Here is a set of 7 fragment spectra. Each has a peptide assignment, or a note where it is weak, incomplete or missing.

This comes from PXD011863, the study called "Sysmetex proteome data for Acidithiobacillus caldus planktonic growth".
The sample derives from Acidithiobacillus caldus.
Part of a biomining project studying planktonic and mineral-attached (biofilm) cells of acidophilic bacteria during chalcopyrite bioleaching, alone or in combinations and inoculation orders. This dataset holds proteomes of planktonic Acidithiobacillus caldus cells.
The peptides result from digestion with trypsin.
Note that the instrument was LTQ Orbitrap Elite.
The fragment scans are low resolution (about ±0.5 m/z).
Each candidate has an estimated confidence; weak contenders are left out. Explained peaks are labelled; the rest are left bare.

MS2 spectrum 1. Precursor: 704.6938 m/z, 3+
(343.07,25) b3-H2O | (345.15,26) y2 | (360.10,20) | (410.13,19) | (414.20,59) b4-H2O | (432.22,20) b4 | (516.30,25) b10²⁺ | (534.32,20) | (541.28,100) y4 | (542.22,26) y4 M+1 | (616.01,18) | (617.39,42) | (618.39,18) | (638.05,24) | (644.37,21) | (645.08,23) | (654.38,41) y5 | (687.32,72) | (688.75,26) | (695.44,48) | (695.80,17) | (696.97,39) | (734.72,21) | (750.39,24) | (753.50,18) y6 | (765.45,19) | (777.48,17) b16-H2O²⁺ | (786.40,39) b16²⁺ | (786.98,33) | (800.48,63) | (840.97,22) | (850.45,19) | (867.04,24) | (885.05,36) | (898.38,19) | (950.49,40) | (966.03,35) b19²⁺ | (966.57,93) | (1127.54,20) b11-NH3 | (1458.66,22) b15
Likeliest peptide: (+43.01)-MVSAGEAIQTLASGVIPVYY
Estimated probability: 35%
Alternative assignments: something unlisted, probability 65%

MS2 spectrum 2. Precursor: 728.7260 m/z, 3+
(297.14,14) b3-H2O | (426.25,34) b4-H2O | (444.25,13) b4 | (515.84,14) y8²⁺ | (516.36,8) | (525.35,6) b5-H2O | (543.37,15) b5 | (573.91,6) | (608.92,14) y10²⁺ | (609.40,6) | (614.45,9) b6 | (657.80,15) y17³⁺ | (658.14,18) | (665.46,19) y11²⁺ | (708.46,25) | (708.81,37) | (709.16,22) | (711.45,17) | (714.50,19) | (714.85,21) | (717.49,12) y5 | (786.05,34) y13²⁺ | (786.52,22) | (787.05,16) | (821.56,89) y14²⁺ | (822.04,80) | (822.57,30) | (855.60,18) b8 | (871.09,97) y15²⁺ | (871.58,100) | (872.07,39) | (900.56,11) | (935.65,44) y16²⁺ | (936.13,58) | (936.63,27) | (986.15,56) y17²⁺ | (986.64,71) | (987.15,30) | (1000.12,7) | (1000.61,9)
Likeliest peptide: (+43.01)-GLTEVAQLLADAELEERRK
Estimated probability: 85%
Alternative assignments: something unlisted, probability 15%
Formula: C92H158N28O33

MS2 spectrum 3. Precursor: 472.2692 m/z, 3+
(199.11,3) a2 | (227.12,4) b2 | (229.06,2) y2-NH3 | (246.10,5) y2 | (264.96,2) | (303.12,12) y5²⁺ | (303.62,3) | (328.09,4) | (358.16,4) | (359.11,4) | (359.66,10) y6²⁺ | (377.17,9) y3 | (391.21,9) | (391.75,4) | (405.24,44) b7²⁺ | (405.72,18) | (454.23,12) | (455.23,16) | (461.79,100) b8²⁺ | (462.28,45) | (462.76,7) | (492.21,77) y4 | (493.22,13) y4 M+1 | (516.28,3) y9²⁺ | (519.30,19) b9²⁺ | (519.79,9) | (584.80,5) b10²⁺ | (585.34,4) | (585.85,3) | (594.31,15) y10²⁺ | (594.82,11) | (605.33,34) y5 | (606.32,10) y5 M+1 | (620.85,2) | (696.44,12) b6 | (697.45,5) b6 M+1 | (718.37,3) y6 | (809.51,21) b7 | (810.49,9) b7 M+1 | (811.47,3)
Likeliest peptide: LIRPSELLDMAR via the M+1 peak
Estimated probability: 99%
Formula: C61H108N18O18S

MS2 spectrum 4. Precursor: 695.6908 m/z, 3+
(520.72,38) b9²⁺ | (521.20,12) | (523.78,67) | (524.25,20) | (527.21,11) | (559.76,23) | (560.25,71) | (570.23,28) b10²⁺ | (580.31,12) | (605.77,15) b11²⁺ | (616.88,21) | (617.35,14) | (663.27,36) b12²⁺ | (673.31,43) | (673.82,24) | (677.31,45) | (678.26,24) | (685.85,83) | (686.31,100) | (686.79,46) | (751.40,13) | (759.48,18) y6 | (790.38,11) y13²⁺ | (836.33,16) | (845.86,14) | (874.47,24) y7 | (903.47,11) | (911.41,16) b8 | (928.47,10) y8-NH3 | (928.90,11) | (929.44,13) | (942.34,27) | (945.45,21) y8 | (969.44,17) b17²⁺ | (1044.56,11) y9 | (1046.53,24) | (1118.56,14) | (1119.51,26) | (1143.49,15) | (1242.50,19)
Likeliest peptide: GSMNDRIHEVADLTERLK via the M+1 peak
Estimated probability: 90%
Formula: C86H146N28O30S

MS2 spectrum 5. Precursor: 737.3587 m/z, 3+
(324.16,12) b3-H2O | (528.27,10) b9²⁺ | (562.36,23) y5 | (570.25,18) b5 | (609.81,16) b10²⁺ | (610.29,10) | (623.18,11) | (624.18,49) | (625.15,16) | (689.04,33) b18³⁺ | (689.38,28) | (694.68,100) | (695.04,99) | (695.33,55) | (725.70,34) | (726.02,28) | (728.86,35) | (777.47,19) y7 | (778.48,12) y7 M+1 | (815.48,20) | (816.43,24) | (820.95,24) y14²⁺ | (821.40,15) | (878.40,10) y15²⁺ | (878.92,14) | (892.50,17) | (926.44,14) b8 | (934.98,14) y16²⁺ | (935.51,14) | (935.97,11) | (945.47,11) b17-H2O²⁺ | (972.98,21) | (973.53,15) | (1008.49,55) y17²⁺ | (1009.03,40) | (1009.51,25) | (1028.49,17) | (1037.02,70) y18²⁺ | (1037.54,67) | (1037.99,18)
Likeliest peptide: HGFIDRAEQ(+0.98)YTNSQGTTRK
Estimated probability: 75%
Alternative assignments: HGFIDRAEQYTNSQ(+0.98)GTTRK, probability 10%; HGFIDRAEQYTN(+0.98)SQGTTRK, probability 10%
These differ only in where the modification sits.

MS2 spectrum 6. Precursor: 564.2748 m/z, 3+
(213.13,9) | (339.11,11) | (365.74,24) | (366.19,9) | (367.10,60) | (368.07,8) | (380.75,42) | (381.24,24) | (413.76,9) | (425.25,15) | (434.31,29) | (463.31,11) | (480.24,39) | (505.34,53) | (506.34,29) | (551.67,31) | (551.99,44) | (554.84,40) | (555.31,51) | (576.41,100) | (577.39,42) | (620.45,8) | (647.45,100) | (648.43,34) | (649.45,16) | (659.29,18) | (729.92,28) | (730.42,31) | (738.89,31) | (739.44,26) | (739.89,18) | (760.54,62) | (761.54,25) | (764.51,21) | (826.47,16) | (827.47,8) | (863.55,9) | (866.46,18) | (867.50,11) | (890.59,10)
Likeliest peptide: no reliable match

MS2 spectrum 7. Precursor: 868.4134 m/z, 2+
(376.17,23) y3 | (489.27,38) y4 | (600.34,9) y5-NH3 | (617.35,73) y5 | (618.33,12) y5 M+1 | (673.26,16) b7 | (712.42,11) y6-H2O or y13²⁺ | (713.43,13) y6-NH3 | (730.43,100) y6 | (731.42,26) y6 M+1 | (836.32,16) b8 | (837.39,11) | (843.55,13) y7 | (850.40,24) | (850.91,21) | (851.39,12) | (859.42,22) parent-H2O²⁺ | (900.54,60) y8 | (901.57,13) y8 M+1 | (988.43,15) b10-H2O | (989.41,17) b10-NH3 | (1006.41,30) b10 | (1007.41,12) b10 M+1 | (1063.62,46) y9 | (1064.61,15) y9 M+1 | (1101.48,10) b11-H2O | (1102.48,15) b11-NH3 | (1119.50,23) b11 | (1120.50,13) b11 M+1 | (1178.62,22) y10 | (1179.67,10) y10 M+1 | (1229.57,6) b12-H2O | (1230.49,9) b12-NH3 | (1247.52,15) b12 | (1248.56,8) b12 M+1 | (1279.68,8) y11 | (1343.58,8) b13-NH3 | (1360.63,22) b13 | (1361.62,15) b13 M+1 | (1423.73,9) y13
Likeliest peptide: NT(-18.01)DGSTDYGILQINSR
Estimated probability: 50%
Alternative assignments: NTD(-18.01)GSTDYGILQINSR, probability 30%; NTDGS(-18.01)TDYGILQINSR, probability 5%
These differ only in where the modification sits.